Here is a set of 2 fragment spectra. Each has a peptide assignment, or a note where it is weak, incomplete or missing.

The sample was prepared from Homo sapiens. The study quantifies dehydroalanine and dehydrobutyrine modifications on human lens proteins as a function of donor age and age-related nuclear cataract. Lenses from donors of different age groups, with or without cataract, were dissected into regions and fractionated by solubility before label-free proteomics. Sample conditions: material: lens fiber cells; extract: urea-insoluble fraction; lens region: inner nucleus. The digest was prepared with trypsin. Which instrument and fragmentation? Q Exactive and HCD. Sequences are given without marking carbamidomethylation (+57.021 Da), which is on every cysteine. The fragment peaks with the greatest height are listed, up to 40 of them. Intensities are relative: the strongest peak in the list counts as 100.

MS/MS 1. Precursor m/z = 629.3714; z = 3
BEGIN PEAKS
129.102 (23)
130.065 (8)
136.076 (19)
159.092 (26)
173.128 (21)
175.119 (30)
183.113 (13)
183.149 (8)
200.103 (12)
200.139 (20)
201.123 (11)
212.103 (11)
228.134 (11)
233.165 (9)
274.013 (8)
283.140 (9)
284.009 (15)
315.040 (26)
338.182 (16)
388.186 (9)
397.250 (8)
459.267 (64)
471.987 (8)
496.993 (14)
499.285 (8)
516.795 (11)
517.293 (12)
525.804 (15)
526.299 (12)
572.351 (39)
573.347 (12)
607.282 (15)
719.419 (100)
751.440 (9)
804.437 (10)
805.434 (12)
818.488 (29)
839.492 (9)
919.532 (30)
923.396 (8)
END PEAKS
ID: QVLKEGIAQTVFLGLNR
Conf.: firm
Formula: C85H144N24O24
Precursor error: +7.3 ppm
Backbone bonds with an ion: 8 of 16
Organism: Homo sapiens
Peak labels:
mz,ion
175.119,y1
459.267,y4
572.351,y5
719.419,y6
818.488,y7
919.532,y8
228.134,b2
839.492,b8
751.440,b7-NH3
525.804,b10-H2O^2
200.139,a2
173.128,int. TV-CO
183.113,int. TV-H2O
200.103,int. AQ
201.123,int. TV

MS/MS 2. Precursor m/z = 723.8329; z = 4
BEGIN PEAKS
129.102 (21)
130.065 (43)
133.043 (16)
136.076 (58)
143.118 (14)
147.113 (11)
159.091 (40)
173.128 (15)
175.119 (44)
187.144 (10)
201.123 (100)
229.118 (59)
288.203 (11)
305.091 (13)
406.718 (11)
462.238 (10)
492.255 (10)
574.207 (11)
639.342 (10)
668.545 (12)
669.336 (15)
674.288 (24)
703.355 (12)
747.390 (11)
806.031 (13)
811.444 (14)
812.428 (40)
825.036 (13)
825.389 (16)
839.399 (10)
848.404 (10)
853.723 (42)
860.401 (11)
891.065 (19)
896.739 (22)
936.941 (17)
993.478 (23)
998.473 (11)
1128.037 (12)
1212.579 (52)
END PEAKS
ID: no peptide assigned